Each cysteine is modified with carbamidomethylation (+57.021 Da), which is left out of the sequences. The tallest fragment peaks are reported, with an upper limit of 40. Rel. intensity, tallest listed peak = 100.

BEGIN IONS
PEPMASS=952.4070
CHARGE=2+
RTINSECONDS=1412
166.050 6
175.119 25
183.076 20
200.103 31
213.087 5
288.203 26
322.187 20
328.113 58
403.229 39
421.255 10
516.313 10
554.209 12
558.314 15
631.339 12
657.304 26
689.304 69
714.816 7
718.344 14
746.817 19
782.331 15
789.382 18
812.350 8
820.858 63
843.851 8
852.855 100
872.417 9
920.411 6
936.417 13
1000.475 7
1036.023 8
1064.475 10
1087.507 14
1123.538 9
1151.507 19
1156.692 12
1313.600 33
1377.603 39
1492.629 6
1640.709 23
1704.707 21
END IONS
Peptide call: AQPDDPESQM[+15.9949]ACHVFR (very high, 99%)
Molecular formula: C78H118N24O28S2
Monoisotopic mass: 1902.7989 Da
Cleavages seen: 12 of 15
From protein: TBC1 domain family member 4 (TBC1D4, O60343)
Position in protein: 145-160
Residues whose order the peaks leave open: A1-Q2, P3-D4, P6-E7
Marked peaks: 175.119 is y1, 322.187 is y2, 421.255 is y3, 558.314 is y4, 718.344 is y5, 789.382 is y6, 936.417 is y7, 1064.475 is y8, 1151.507 is y9, 1377.603 is y11, 689.304 is y11++, 1492.629 is y12, 746.817 is y12++, 1704.707 is y14, 852.855 is y14++, 200.103 is b2, 872.417 is y7-CH4SO, 1000.475 is y8-CH4SO, 1087.507 is y9-CH4SO, 1313.600 is y11-CH4SO, 657.304 is y11-CH4SO++, 714.816 is y12-CH4SO++, 1640.709 is y14-CH4SO, 820.858 is y14-CH4SO++, 843.851 is y14-H2O++, 183.076 is b2-NH3, 920.411 is precursor-CH4SO++, 213.087 is internal PD, 328.113 is internal PDD, 554.209 is internal PDDPE

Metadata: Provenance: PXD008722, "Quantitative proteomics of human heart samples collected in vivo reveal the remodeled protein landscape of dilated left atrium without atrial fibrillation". Sample organism: Homo sapiens. Protein digestion was performed with trypsin. Instrument and fragmentation method: Q Exactive, HCD.